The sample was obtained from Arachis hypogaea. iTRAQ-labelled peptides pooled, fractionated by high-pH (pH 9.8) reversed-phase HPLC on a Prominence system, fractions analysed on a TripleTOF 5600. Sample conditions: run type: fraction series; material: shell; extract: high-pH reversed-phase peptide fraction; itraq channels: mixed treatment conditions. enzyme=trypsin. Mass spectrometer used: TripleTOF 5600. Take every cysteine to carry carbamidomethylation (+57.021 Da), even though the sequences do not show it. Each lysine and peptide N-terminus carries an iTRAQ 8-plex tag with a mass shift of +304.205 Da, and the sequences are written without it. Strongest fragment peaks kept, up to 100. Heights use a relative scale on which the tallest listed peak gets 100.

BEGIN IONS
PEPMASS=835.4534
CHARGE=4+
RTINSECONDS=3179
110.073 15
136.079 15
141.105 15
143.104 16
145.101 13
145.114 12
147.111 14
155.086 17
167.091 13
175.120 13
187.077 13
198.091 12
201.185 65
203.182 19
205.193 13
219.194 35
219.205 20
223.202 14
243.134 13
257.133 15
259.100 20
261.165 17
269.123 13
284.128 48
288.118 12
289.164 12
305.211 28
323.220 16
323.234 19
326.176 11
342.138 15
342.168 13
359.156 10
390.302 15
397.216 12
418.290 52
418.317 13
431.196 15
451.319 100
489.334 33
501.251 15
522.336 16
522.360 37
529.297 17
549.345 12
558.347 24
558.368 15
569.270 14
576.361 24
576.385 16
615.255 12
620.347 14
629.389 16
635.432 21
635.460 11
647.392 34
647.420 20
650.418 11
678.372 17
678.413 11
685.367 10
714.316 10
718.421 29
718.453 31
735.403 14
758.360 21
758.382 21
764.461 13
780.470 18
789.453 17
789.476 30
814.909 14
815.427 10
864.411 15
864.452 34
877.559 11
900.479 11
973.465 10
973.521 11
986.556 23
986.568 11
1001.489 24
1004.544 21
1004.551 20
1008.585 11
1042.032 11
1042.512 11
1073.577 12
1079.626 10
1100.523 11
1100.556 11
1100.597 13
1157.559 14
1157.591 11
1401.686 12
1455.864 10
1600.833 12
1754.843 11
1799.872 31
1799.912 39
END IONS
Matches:
1. LMEGEHVGPFNLGNPGEFTMLELAK, 0.99
Modifications: only the fixed ones | Formula: C136[13C]14H236N36[15N]2O43S2 | Calculated mass: 3337.7300 Da | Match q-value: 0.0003 | Neutral mass: 3337.784 Da | Residues the ladder does not order: P9-N11, G13-N14, P15-E17, F18-M20, L21-E22
Annotation: 451.319 y1; 522.360 y2; 635.432 y3; 877.559 y5; 418.290 b1; 549.345 b2; 678.372 b3; 735.403 b4; 864.452 b5; 1001.489 b6; 501.251 b6++; 1100.556 b7; 1157.591 b8; 758.382 b11++; 814.909 b12++; 1799.912 b14; 1042.032 b17++; 620.347 y8-NH3++; 1157.559 b19-NH3++; 390.302 a1; 269.123 internal GNP; 110.073 H immonium; 305.211 intact tag